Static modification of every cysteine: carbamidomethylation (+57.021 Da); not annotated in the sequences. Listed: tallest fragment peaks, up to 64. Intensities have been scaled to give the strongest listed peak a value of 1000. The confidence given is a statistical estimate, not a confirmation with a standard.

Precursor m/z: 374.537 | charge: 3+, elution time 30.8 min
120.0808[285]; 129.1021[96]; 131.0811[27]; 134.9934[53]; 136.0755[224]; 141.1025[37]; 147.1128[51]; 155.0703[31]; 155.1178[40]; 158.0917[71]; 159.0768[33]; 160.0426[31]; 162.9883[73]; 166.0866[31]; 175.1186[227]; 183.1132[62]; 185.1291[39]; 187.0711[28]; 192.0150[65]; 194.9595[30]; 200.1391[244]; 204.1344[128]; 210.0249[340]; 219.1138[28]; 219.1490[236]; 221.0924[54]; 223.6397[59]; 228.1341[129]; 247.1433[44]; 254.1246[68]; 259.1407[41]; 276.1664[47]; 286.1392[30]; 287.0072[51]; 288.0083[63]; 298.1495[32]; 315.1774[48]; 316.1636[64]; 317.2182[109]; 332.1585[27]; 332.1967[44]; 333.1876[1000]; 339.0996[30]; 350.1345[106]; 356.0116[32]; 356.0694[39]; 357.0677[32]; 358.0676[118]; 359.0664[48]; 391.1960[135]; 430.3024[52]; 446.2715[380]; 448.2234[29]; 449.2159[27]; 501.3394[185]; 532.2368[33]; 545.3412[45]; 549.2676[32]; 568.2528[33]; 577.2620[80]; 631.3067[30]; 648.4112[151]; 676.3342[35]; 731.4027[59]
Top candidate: NLYGEVIGTR
Confidence: 0.99
Share of listed intensity explained: 53%
Backbone bonds with an ion: 8 of 9
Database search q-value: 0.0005
Observed mass: 1120.589 Da
Order not fixed by the main ion series: N1-L2
Labelled peaks:
m/z 131.08: int(GT-CO)
m/z 136.08: Imm-Y
m/z 158.09: y1-NH3
m/z 159.08: int(GT)
m/z 175.12: y1
m/z 187.07: int(GE)
m/z 200.14: a2
m/z 221.09: int(YG)
m/z 223.64: y4²⁺
m/z 228.13: b2
m/z 259.14: y2-NH3
m/z 276.17: y2
m/z 286.14: int(GEV)
m/z 315.18: y3-H2O
m/z 316.16: y3-NH3
m/z 333.19: y3
m/z 350.13: int(YGE)
m/z 391.20: b3
m/z 446.27: y4
m/z 448.22: b4
m/z 545.34: y5
m/z 549.27: a5
m/z 577.26: b5
m/z 676.33: b6
m/z 731.40: y7

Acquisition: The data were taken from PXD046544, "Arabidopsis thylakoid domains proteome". The material is from Arabidopsis thaliana. The sample: strain: Col-0; genotype: wild type; material: thylakoid grana fraction. The peptides result from digestion with trypsin. Fragmentation: HCD; instrument: Q Exactive.